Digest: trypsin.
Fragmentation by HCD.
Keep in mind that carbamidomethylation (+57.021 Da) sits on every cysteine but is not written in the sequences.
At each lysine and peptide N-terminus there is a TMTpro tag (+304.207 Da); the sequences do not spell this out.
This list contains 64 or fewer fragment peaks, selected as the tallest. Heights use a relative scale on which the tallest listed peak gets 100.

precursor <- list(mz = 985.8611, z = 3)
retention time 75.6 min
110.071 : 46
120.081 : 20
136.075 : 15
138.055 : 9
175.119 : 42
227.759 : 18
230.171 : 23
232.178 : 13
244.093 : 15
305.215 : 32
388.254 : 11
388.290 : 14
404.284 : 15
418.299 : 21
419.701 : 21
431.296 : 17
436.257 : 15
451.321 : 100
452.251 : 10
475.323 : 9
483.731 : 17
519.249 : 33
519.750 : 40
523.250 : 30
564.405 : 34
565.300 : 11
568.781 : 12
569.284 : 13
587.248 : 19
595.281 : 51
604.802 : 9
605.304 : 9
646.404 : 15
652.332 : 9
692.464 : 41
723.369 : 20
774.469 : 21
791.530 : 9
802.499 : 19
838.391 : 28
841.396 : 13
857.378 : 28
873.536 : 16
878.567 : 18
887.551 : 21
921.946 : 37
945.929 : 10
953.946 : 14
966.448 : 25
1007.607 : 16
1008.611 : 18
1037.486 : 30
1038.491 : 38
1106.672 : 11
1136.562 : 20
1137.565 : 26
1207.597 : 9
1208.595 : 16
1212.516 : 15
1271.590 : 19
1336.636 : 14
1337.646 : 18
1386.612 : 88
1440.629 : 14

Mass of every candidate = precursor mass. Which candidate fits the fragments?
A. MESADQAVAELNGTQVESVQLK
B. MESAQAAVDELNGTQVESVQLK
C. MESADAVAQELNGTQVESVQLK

A, i.e. MESADQAVAELNGTQVESVQLK.

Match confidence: 99%
Fragment assignments: [(305.215, "whole tag"), (436.257, "b1"), (451.321, "y1"), (564.405, "y2"), (565.300, "b2"), (652.332, "b3"), (692.464, "y3"), (723.369, "b4"), (791.530, "y4"), (838.391, "b5"), (878.567, "y5"), (966.448, "b6"), (1007.607, "y6"), (1008.611, "y6 M+1"), (1037.486, "b7"), (1038.491, "b7 M+1"), (1106.672, "y7"), (1136.562, "b8"), (1137.565, "b8 M+1"), (1207.597, "b9"), (1336.636, "b10"), (1337.646, "b10 M+1")]